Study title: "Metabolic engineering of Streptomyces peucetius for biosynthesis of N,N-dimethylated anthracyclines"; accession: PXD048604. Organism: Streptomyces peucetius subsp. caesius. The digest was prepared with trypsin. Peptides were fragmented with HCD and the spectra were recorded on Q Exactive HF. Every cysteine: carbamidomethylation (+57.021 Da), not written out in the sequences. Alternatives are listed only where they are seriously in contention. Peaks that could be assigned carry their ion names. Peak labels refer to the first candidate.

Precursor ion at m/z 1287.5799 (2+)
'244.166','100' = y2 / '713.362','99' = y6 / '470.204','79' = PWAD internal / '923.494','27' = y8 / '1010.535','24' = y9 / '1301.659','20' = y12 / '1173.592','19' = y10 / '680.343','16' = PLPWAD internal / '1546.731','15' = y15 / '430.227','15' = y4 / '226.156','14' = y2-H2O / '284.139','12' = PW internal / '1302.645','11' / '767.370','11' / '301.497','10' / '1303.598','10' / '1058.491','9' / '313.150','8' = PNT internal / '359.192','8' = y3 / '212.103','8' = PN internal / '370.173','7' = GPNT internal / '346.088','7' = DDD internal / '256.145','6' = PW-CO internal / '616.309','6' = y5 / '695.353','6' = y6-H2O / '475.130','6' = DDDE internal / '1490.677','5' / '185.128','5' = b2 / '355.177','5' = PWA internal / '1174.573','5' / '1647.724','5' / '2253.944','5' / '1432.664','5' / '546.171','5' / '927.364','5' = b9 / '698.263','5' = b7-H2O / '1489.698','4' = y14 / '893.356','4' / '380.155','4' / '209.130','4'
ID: ALDDDEGPNTGGMGAYSPLPWADPK [99%]
Chemical formula: C112H164N28O40S
Precursor mass error: +2.8 ppm
Backbone bonds with an ion: 13 of 24
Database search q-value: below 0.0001